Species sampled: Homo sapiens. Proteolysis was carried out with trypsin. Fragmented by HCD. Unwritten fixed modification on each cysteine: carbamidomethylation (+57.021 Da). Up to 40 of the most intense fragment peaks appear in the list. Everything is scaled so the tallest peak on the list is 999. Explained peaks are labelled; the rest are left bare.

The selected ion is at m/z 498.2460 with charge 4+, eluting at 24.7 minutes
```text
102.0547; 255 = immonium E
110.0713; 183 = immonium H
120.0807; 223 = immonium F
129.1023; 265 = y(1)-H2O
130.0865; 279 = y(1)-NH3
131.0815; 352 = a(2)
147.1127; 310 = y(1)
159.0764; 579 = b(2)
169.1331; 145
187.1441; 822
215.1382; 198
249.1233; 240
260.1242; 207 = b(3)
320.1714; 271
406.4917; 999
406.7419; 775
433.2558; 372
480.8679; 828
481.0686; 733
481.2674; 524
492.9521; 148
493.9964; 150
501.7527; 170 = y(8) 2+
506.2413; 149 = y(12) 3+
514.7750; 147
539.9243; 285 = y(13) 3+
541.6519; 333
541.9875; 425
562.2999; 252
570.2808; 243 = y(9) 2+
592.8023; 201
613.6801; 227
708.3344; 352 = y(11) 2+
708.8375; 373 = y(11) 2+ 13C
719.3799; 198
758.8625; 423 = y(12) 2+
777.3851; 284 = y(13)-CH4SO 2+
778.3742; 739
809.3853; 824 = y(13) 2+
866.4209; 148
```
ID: TGTITTFEHAHNM(ox)RVMK
Assignment confidence: 55%
Runners-up: TGTITTFEHAHNMRVM(ox)K (45%)
The doubt is over which residue is modified.
Source protein: Elongation factor 2 (EEF2, P13639); Residues: 482-498; Precursor neutral mass: 1988.955 Da